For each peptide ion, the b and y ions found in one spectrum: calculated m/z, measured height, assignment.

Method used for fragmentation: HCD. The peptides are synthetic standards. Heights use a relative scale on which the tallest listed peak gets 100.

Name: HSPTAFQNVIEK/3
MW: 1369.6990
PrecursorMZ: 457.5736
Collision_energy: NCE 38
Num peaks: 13
147.113 41 y1
225.098 100 b2
276.155 23 y2
321.156 3 b6^2+
389.239 31 y3
423.199 14 b4
488.308 9 y4
494.236 48 b5
602.351 18 y5
641.304 9 b6
730.409 9 y6
769.363 5 b7
883.406 5 b8

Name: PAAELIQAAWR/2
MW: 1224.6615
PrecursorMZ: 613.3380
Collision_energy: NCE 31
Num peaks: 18
169.097 82 b2
175.119 14 y1
240.134 53 b3
361.198 11 y2
369.177 63 b4
432.235 15 y3
482.261 44 b5
503.272 33 y4
595.345 11 b6
631.331 82 y5
723.404 4 b7
744.415 94 y6
794.441 3 b8
857.499 68 y7
865.478 2 b9
986.542 47 y8
1057.579 100 y9
1128.616 55 y10

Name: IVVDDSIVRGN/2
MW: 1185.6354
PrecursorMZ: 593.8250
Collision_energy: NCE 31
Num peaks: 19
133.061 4 y1
190.082 2 y2
213.160 74 b2
312.228 6 b3
346.183 10 y3
427.255 3 b4
445.252 18 y4
487.749 4 y9^2+
537.283 1 y10^2+
542.282 2 b5
558.336 9 y5
629.314 2 b6
645.368 22 y6
742.398 1 b7
760.395 27 y7
875.422 58 y8
974.490 100 y9
997.568 1 b9
1073.559 6 y10

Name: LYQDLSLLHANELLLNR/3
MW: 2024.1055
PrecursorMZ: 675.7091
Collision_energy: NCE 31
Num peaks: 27
175.119 14 y1
277.155 38 b2
289.162 15 y2
402.246 27 y3
405.213 6 b3
515.330 32 y4
520.240 10 b4
540.301 73 y9^2+
596.844 29 y10^2+
628.414 23 y5
653.385 18 y11^2+
696.902 51 y12^2+
720.356 2 b6
753.444 51 y13^2+
757.457 12 y6
810.957 77 y14^2+
833.440 2 b7
871.500 45 y7
874.986 68 y15^2+
942.537 92 y8
946.524 1 b8
956.518 33 y16^2+
1079.596 100 y9
1192.680 36 y10
1305.764 7 y11
1392.796 11 y12
1505.880 1 y13

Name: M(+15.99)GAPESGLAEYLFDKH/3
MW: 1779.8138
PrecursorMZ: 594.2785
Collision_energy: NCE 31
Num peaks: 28
156.077 100 y1
205.064 92 b2
276.101 67 b3
284.172 22 y2
330.179 5 y5^2+
399.199 10 y3
411.711 10 y6^2+
476.232 5 y7^2+
502.197 2 b5
511.751 9 y8^2+
546.267 26 y4
596.803 2 y10^2+
640.320 10 y11^2+
646.250 11 b7
659.351 16 y5
704.841 5 y12^2+
753.367 68 y13^2+
759.334 6 b8
788.886 4 y14^2+
817.396 4 y15^2+
822.414 19 y6
830.371 3 b9
951.457 12 y7
959.414 4 b10
1022.494 12 y8
1192.600 4 y10
1279.632 7 y11
1408.674 2 y12

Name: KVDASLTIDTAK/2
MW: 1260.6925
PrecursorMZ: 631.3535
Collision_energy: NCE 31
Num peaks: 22
147.113 17 y1
218.150 11 y2
228.171 14 b2
319.198 27 y3
343.198 12 b3
414.235 5 b4
434.225 16 y4
501.267 3 b5
522.782 1 b10^2+
547.309 9 y5
614.351 9 b6
648.356 20 y6
715.398 9 b7
761.440 12 y7
828.483 5 b8
848.472 26 y8
919.509 26 y9
943.509 16 b9
1034.536 100 y10
1044.557 4 b10
1115.594 8 b11
1133.605 42 y11

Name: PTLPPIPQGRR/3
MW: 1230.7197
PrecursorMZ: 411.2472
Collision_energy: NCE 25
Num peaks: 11
175.119 3 y1
199.108 12 b2
307.180 4 y5^2+
312.192 2 b3
409.245 2 b4
412.248 10 y7^2+
460.775 100 y8^2+
517.317 36 y9^2+
567.841 36 y10^2+
613.353 5 y5
823.490 1 y7